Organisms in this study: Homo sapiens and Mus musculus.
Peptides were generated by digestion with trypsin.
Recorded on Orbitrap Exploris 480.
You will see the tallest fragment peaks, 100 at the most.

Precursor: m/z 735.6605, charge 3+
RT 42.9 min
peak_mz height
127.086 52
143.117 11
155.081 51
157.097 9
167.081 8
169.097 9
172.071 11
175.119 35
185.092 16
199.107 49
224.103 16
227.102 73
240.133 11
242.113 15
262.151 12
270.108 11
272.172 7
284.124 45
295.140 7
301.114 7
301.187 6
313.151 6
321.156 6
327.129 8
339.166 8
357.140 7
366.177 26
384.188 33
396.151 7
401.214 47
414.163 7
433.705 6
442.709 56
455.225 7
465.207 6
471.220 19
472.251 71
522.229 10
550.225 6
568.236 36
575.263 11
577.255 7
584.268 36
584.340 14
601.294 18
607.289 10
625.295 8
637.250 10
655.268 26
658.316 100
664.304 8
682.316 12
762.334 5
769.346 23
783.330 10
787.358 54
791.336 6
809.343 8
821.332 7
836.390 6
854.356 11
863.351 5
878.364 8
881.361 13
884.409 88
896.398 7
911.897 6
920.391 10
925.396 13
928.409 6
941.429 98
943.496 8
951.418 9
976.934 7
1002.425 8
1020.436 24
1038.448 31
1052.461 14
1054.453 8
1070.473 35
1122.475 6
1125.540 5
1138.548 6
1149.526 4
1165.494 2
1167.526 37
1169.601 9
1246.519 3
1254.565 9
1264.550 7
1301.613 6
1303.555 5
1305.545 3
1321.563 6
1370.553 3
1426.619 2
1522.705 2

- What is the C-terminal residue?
  It is arginine (R).

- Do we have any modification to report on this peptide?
  None to report.

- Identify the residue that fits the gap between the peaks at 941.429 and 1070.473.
  They sit 129.044 apart, and that matches glutamate (E) (residue mass 129.043).

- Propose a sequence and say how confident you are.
  AAGPSPGSGPGDSPEGPEGEAPER
How sure: high, 99%

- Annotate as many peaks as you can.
  658.316 y6, 941.429 y9, 884.409 y8, 227.102 PE internal, 472.251 y4, 442.709 y8++, 787.358 y7, 127.086 GP-CO internal, 155.081 GP internal, 199.107 PE-CO internal, 401.214 y3, 284.124 PEG internal, 1167.526 y11, 584.268 y11++, 1070.473 y10, 175.119 y1, 384.188 b5, 1038.448 b13, 366.177 b5-H2O, 1020.436 b13-H2O, 769.346 y7-H2O, 471.220 y9++, 601.294 y5, 224.103 GPS-H2O internal, 185.092 PS internal, 242.113 GPS internal, 1052.461 y10-H2O, 682.316 b9, 854.356 y18-NH3++, 270.108 PGD internal, 575.263 y11-H2O++, 607.289 b8-H2O, 157.097 PS-CO internal, 951.418 b12, 1254.565 y12, 169.097 AP internal, 167.081 PS-H2O internal, 339.166 GPSP internal, 664.304 b9-H2O, 327.129 GPGD internal, 625.295 b8, 357.140 PGDS internal, 455.225 y4-NH3, 1264.550 b15, 433.705 y8-H2O++, 836.390 b11, 1321.563 b16, 313.151 AGPS internal, 762.334 y15++, 1303.555 b16-H2O, 1149.526 y11-H2O, 1426.619 y14

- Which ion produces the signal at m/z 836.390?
  Ion b11 is the peak at m/z 836.390: the first 11 residues (AAGPSPGSGPG), charge 1+.